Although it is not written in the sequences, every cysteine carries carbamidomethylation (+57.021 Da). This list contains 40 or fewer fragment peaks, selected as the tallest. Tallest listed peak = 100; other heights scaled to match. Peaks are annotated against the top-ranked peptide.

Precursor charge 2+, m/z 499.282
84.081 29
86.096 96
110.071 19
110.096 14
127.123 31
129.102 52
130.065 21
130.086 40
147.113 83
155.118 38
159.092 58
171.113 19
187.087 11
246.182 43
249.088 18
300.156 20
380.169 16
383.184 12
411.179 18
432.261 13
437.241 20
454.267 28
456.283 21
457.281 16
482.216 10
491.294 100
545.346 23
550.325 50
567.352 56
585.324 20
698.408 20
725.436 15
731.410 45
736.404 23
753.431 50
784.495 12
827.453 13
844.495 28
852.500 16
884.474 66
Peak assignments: 84.081 = imm. K-NH3; 86.096 = imm. L/I; 129.102 = y1-H2O+; 130.086 = y1-NH3+; 147.113 = y1+; 171.113 = b2+; 246.182 = y2+; 300.156 = b3+; 456.283 = y4+; 585.324 = y5+; 698.408 = y6+; 827.453 = y7+; 884.474 = y8+
Top hit: IGELEID[Dehydrated]VK
Reliability: highly likely
PTMs: dehydration on D7
Elemental formula: C45H76N10O15
Monoisotopic mass: 996.5492 Da
Bonds covered: 7 of 8
Neutral mass: 996.549 Da
Stretches of unproven order: I6-D7

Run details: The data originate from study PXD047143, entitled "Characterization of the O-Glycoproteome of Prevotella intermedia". The sample was sourced from Prevotella intermedia ATCC 25611 = DSM 20706. Conditions of this sample: strain: ATCC 25611. Digestion of the proteins employed trypsin. Spectra were acquired on Orbitrap Fusion Lumos.